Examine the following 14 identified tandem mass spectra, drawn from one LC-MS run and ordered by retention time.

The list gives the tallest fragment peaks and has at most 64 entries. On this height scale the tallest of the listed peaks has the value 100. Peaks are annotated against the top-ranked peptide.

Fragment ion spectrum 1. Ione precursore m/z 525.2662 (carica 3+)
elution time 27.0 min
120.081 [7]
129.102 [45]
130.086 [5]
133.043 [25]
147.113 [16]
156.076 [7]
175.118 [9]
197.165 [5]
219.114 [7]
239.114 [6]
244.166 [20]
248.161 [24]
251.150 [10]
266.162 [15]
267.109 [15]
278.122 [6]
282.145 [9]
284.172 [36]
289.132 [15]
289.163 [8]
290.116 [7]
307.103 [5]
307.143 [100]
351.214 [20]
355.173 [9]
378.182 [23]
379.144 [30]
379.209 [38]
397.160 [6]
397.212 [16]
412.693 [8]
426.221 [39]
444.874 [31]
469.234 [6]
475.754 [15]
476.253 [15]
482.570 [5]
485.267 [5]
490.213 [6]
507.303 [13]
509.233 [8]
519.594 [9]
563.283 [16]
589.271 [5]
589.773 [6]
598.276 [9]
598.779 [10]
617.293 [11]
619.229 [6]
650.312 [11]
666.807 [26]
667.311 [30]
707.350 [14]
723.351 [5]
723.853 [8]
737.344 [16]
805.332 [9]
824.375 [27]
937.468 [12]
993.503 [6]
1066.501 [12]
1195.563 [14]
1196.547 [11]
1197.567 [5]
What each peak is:
ion	m/z
y1	175.118
y4(2+)	282.145
y2	289.163
y7(2+)	412.693
y3	426.221
y11(3+)	444.874
y8(2+)	469.234
y12(3+)	482.570
int(LHEE)	509.233
precursor-NH3(3+)	519.594
y4	563.283
y10-H2O(2+)	589.271
y10-H2O(2+) 13C	589.773
y10(2+)	598.276
y10(2+) 13C	598.779
y5	650.312
y11(2+)	666.807
y11(2+) 13C	667.311
y12(2+)	723.351
y12(2+) 13C	723.853
y6	737.344
y7	824.375
y8	937.468
b9-H2O	993.503
y9	1066.501
Proposed sequence: KLHEELSSSHHNR (near certain)
Modified residues: none
Bonds covered: 12 of 12

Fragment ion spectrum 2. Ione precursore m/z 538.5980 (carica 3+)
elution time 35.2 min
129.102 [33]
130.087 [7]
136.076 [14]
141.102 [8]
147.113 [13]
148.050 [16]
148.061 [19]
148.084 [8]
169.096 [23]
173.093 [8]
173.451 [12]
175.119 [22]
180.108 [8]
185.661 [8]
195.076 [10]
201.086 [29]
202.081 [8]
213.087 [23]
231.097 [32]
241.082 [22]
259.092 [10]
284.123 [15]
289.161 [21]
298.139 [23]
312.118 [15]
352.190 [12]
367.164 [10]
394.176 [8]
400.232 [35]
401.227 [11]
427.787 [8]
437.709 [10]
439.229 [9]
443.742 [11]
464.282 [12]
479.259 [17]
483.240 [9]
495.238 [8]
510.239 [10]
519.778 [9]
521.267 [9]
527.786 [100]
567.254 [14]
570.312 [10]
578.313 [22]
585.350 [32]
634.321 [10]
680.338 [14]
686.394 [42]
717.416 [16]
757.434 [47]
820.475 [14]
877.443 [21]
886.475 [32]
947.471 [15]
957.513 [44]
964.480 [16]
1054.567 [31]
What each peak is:
ion	m/z
int(PA-CO)	141.102
int(PA)	169.096
int(AT)	173.093
y1	175.119
int(EA)	201.086
a2	231.097
b2-H2O	241.082
b2	259.092
int(PAE)	298.139
b3-H2O	312.118
y3	400.232
y8(2+)	443.742
y9(2+)	479.259
y10(2+)	527.786
y11(2+)	578.313
y5	585.350
y12-NH3(2+)	634.321
y6	686.394
y7	757.434
y8	886.475
y9	957.513
y10	1054.567
Proposed sequence: EEAETPAEATGKPQR (near certain)
Modified residues: none
Bonds covered: 10 of 14

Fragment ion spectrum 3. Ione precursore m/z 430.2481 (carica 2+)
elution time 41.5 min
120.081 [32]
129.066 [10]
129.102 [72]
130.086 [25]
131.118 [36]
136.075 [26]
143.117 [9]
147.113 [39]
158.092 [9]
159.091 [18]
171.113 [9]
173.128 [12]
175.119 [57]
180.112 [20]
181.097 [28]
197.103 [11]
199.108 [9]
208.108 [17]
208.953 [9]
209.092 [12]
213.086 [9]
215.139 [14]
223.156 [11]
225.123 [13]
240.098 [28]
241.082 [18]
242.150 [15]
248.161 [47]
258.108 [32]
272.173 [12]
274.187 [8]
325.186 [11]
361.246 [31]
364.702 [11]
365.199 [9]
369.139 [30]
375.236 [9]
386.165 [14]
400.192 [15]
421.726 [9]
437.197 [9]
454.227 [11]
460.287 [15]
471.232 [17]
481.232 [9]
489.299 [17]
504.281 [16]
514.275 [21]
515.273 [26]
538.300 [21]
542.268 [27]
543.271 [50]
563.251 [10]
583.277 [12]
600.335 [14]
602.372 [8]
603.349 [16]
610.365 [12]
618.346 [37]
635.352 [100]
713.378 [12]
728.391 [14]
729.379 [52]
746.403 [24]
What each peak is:
ion	m/z
y1-H2O	129.102
y1-NH3	130.086
y1	147.113
b2-NH3	225.123
b2	242.150
y2	248.161
y3	361.246
y6-H2O(2+)	364.702
int(QEQ)	386.165
y4	489.299
y5-H2O	600.335
y5	618.346
b6	713.378
y6-H2O	728.391
y6-NH3	729.379
y6	746.403
Proposed sequence: LQEQLTK (very likely); else IQEQITK (long shot)
Leucine and isoleucine cannot be told apart here.
Modified residues: none
Bonds covered: 6 of 6

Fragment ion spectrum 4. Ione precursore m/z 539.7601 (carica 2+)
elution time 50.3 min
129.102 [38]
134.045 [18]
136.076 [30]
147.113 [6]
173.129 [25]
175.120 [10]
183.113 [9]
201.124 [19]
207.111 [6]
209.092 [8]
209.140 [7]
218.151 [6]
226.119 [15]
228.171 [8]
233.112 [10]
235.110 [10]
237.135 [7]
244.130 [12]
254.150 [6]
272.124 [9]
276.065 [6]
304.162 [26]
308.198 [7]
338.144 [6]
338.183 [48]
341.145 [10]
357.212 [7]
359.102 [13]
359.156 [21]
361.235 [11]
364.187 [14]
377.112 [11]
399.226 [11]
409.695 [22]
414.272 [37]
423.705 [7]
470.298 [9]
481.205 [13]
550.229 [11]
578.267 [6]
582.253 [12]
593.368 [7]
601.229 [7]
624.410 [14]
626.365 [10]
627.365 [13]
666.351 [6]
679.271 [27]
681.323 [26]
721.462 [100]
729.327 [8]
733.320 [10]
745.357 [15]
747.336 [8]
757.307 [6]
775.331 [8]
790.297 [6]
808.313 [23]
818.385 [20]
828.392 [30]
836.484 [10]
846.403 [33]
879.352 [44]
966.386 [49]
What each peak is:
ion	m/z
y1	134.045
b2	228.171
y2	233.112
b3	357.212
b7(2+)	423.705
b4	470.298
b6	745.357
b7-H2O	828.392
b7	846.403
Proposed sequence: VKEIC(cam)DTVD (very likely)
Modified residues: carbamidomethylation on C5
Bonds covered: 6 of 8
Likely also present: DKDPPIPVAK, 2+, precursor 540.31. Ions: y1 147.113, y2 218.151, b2 244.130, b3 359.156, y4 414.272, y6 624.410, y7 721.462, y8 836.484

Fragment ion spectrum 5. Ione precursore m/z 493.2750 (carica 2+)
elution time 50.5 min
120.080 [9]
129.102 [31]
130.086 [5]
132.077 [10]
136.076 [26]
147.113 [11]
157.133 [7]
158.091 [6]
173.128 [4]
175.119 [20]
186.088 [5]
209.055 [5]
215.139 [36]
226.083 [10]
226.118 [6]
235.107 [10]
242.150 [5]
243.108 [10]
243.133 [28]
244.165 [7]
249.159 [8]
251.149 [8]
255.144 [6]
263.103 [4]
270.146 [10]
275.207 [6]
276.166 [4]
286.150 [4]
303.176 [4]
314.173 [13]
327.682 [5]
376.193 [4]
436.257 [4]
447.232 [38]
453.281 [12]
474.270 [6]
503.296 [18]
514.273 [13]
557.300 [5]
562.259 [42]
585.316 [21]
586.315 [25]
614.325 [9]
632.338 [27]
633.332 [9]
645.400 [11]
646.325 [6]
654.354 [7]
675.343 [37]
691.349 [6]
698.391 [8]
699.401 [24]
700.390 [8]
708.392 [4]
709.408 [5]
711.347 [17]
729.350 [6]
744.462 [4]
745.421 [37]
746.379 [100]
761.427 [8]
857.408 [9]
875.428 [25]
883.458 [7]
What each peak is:
ion	m/z
y1-NH3	158.091
y1	175.119
y2-NH3	255.144
b3-H2O	270.146
y5	514.273
y6	585.316
b7	586.315
y7	698.391
Proposed sequence: SSILAGGQPR (very likely)
Modified residues: none
Bonds covered: 5 of 9

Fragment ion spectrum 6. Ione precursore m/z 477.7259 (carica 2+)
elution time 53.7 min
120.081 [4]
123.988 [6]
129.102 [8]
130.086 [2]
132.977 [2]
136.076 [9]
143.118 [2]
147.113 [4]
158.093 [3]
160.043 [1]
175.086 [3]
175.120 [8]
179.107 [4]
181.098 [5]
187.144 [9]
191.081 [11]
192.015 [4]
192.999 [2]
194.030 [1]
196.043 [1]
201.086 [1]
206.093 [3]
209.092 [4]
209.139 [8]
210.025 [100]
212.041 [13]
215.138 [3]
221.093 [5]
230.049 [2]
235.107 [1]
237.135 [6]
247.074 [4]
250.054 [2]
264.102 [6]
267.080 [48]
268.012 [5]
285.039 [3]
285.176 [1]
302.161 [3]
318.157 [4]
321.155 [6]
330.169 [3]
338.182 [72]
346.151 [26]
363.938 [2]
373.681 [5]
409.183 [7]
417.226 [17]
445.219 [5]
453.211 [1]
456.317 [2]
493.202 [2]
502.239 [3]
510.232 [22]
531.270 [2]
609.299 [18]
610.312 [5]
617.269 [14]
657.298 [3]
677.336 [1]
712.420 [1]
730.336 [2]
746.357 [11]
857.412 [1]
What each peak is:
ion	m/z
Imm-Y	136.076
y1-NH3	158.093
y1	175.120
a2	181.098
b2-H2O	191.081
b2	209.092
int(HV-CO)	209.139
int(HV)	237.135
a3	318.157
y2-NH3	321.155
y2	338.182
b3	346.151
y6(2+)	373.681
int(HVGD)	409.183
a4	417.226
b4	445.219
y3	453.211
y4-NH3	493.202
b5	502.239
y4	510.232
y5	609.299
b6	617.269
y6	746.357
Proposed sequence: (pyro)-QPHVGDYR (near certain)
Modified residues: cyclisation to pyroglutamate on the N-terminus
Bonds covered: 6 of 7

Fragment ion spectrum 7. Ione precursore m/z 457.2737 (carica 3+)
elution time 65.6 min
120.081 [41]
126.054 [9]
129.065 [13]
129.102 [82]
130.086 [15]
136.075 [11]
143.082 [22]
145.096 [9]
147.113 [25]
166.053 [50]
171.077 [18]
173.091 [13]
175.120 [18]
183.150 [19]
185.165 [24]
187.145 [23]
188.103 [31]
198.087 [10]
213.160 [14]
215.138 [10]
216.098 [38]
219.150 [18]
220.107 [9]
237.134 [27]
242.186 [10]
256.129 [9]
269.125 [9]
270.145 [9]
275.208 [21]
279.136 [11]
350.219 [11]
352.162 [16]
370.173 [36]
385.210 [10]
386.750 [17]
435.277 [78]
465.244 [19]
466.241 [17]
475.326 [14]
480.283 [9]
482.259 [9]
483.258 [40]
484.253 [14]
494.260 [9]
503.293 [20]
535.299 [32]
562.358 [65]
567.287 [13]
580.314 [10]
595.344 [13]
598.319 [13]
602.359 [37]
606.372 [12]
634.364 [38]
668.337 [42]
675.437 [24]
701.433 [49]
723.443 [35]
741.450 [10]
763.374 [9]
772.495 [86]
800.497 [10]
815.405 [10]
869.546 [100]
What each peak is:
ion	m/z
y1-H2O	129.102
y1-NH3	130.086
int(TA-CO)	145.096
y1	147.113
int(TA)	173.091
int(TI-CO)	187.145
a2	188.103
b2-H2O	198.087
int(TI)	215.138
b2	216.098
int(LK)	242.186
b3-H2O	269.125
y2	275.208
b4-H2O	370.173
int(PISS)	385.210
y7(2+)	386.750
y8(2+)	435.277
y4	475.326
int(PPISS)	482.259
b5-H2O	483.258
y5	562.358
b6-H2O	580.314
int(PPISSL)	595.344
b6	598.319
y6	675.437
y7	772.495
y8	869.546
Proposed sequence: NTATIPPISSLKK (near certain)
Modified residues: none
Bonds covered: 8 of 12
Likely also present: VFTTGFSR, 2+, precursor 457.74. Ions: y1 175.120, y4 466.241, y5 567.287, y6 668.337, y7 815.405

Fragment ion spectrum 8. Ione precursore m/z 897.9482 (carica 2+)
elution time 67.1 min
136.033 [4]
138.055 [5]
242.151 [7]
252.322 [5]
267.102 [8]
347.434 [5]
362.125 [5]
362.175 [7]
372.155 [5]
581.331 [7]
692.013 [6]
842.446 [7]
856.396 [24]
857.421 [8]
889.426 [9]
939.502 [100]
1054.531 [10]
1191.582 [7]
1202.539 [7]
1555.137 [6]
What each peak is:
ion	m/z
b3	242.151
y7	842.446
b8	856.396
precursor-NH3(2+)	889.426
y8	939.502
y9	1054.531
y10	1191.582
Proposed sequence: AGLTFNHDPPLSQNQR (very likely)
Modified residues: none
Bonds covered: 5 of 15

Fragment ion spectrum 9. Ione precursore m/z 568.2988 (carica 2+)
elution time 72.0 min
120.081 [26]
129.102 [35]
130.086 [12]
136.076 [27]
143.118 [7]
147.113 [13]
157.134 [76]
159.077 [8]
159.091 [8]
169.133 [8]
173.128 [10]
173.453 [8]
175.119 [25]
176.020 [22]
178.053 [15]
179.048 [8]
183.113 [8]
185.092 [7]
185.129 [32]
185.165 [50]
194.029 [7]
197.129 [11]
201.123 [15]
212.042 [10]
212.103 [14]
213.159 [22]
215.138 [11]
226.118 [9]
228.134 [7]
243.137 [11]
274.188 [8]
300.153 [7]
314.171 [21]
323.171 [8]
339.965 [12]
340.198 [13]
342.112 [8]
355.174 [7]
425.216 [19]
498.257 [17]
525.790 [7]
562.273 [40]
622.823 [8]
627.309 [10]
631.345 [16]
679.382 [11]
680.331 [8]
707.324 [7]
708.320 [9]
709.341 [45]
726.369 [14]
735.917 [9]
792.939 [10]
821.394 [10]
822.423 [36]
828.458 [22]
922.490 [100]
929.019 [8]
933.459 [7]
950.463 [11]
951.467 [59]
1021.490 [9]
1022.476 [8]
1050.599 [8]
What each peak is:
ion	m/z
Imm-F	120.081
Imm-Y	136.076
a2	157.134
y1	175.119
b2	185.129
b3	314.171
y5(2+)	355.174
y3	425.216
y4	562.273
y5	709.341
y6	822.423
y7-H2O	933.459
y7	951.467
Proposed sequence: AIELFHSYR (near certain)
Modified residues: none
Bonds covered: 6 of 8

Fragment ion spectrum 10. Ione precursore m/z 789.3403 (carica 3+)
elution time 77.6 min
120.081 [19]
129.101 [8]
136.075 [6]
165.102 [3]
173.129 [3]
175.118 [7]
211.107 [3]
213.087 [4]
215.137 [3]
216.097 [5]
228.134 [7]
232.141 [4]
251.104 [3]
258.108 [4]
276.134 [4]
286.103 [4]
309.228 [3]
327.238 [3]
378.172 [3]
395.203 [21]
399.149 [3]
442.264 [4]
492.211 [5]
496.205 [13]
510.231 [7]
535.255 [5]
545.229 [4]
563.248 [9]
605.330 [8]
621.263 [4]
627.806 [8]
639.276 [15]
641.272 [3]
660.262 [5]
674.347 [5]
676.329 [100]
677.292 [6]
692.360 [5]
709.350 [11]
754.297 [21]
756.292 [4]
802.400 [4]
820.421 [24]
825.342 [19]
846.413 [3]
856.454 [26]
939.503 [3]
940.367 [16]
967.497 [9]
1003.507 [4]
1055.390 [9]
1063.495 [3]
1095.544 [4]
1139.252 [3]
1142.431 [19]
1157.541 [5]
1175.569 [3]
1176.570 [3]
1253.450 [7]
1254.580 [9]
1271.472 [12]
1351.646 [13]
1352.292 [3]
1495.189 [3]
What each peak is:
ion	m/z
Imm-F	120.081
Imm-Y	136.075
y1	175.118
int(SQ)	216.097
y2	232.141
int(YS)	251.104
int(QE)	258.108
int(QF)	276.134
b3-H2O	309.228
b3	327.238
y3-NH3	378.172
y3	395.203
b4	442.264
y4-H2O	492.211
y4	510.231
b5	605.330
y5-H2O	621.263
y5	639.276
b6-H2O	674.347
b6	692.360
y6	754.297
b7-H2O	802.400
b7	820.421
y7	825.342
y8	940.367
b8	967.497
y9	1055.390
b9	1095.544
y10	1142.431
y11-H2O	1253.450
y11	1271.472
Proposed sequence: KVVDYSQFQESDDADEDYGR (near certain)
Modified residues: none
Bonds covered: 17 of 19

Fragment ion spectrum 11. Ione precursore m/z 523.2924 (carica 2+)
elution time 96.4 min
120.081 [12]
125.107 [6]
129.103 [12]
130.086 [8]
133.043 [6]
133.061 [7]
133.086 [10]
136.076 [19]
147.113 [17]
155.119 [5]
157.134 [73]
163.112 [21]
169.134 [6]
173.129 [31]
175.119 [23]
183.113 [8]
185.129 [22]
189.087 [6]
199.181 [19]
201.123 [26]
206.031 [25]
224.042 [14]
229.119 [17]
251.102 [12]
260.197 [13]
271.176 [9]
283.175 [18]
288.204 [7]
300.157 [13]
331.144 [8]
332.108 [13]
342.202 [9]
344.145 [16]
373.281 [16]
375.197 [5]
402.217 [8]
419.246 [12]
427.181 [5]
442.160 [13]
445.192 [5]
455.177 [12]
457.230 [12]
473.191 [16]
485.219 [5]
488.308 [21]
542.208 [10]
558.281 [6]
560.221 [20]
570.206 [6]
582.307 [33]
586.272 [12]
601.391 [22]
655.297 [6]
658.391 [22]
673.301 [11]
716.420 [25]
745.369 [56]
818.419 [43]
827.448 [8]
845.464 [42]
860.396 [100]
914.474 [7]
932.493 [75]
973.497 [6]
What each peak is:
ion	m/z
y1-H2O	129.103
y1-NH3	130.086
y1	147.113
a2	173.129
b2-H2O	183.113
b2	201.123
y2	260.197
int(SED)	332.108
int(IDL)	342.202
int(DID)	344.145
y3	373.281
b4-H2O	427.181
b4	445.192
int(DIDL)	457.230
int(EDID)	473.191
y4	488.308
b5	558.281
y5	601.391
b6-H2O	655.297
b6	673.301
y6	716.420
y7-H2O	827.448
y7	845.464
y8	932.493
Proposed sequence: LSEDIDLLK (near certain)
Modified residues: none
Bonds covered: 8 of 8
Likely also present: ALDYYMLR, 2+, precursor 522.76. Ions: y1 175.119, b2 185.129, y2 288.204, b3 300.157, y3 419.246, y4 582.307, y5 745.369, y6 860.396

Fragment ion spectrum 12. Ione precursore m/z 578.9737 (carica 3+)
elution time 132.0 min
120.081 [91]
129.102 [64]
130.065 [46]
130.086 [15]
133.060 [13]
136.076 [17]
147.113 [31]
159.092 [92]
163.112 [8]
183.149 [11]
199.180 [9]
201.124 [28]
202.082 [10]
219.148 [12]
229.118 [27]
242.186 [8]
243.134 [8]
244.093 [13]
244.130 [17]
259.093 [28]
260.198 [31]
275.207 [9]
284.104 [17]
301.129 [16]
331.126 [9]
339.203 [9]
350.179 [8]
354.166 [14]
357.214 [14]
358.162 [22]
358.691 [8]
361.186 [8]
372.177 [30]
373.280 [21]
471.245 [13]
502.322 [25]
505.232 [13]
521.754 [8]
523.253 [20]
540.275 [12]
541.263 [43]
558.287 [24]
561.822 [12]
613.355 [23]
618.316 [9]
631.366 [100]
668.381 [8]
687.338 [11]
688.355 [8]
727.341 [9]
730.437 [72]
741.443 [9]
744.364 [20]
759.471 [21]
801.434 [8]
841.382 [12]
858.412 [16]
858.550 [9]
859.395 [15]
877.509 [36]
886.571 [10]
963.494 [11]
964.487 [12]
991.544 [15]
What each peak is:
ion	m/z
Imm-F	120.081
y1-H2O	129.102
y1-NH3	130.086
y1	147.113
Imm-W	159.092
int(VE-CO)	201.124
int(SN)	202.082
int(VE)	229.118
y2-H2O	242.186
int(EL)	243.134
int(EE)	259.093
y2	260.198
int(NW)	301.129
int(ESN)	331.126
b3-H2O	339.203
int(EEL-H2O)	354.166
b3	357.214
int(VEE)	358.162
int(NFV)	361.186
int(EEL)	372.177
y3	373.280
int(VEEL)	471.245
y4	502.322
int(FVEE)	505.232
b5-H2O	540.275
b5-NH3	541.263
b5	558.287
y5-H2O	613.355
y5	631.366
b6-NH3	727.341
y6	730.437
b6	744.364
b7-NH3	841.382
b7	858.412
y7	877.509
y8	991.544
Proposed sequence: KVESNWNFVEELLK (near certain)
Modified residues: none
Bonds covered: 10 of 13

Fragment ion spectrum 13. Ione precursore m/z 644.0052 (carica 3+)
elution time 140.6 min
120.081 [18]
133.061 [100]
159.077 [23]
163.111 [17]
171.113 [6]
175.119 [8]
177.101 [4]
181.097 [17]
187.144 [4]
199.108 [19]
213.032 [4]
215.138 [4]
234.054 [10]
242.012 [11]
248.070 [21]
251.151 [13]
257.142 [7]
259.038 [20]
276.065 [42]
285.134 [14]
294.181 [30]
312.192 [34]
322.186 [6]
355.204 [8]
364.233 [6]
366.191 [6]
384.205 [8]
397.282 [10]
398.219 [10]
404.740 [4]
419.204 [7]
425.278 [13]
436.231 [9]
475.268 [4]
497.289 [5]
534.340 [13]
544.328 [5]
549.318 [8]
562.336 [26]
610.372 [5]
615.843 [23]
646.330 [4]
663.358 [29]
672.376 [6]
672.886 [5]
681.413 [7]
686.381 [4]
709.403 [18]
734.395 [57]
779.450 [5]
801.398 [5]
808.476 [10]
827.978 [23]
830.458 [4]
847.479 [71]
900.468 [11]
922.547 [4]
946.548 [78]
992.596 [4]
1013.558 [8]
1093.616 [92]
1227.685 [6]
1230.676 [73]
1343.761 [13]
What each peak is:
ion	m/z
Imm-F	120.081
int(PT-CO)	171.113
y1	175.119
int(PT-H2O)	181.097
int(TI-CO)	187.144
int(PT)	199.108
int(TI)	215.138
a2	248.070
int(IH)	251.151
int(HF-CO)	257.142
b2	276.065
int(HF)	285.134
int(PTI-H2O)	294.181
int(PTI)	312.192
y2	322.186
int(IIH)	364.233
int(HFV)	384.205
int(IHF)	398.219
b7(2+)	419.204
int(PTII)	425.278
y3	436.231
int(IHFV)	497.289
y4	549.318
int(PTIIH)	562.336
y10(2+)	615.843
y5-NH3	646.330
y5	663.358
int(PTIIHF)	709.403
y6	734.395
y13(2+)	779.450
y14(2+)	827.978
y7-NH3	830.458
y7	847.479
y8	946.548
y9	1093.616
y10	1230.676
y11	1343.761
Proposed sequence: DC(cam)PTIIHFVLANINFR (near certain)
Modified residues: carbamidomethylation on C2
Bonds covered: 13 of 15

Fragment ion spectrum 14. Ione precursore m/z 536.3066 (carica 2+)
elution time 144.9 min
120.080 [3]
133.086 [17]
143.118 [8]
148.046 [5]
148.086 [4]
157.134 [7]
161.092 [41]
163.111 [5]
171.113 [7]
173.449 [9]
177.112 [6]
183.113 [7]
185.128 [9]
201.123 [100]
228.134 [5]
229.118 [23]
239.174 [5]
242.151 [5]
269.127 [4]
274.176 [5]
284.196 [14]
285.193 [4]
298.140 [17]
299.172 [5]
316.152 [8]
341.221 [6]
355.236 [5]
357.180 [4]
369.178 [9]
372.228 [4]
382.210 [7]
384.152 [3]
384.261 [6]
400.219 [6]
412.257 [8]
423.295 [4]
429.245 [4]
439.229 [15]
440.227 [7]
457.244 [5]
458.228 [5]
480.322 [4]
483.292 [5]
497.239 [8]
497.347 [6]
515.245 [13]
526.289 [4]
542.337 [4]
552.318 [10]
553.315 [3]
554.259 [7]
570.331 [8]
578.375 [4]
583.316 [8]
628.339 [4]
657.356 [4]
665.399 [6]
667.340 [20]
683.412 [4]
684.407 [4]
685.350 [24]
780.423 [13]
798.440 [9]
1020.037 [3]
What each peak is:
ion	m/z
b2	242.151
b3	299.172
a4	372.228
b4-H2O	382.210
b4	400.219
b5-H2O	497.239
b5	515.245
b6	628.339
Proposed sequence: LQGTDIPTVK (very likely)
Modified residues: none
Bonds covered: 5 of 9

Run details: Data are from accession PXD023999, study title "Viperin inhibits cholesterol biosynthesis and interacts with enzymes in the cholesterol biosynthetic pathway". The material is from Homo sapiens. The study asks how the antiviral protein viperin affects cholesterol biosynthesis and which proteins it binds. FLAG-tagged viperin or empty vector was expressed in HEK293T cells, and anti-FLAG immunoprecipitates were analysed by label-free proteomics in triplicate to define the viperin interactome. Recorded for this sample: strain: HEK293T; material: cells; genotype: 3x-FLAG-viperin overexpression; treatment: anti-FLAG pull-down; extract: anti-FLAG immunoprecipitation. For digestion, trypsin was used. Precursors were fragmented using HCD; instrument: Orbitrap Fusion.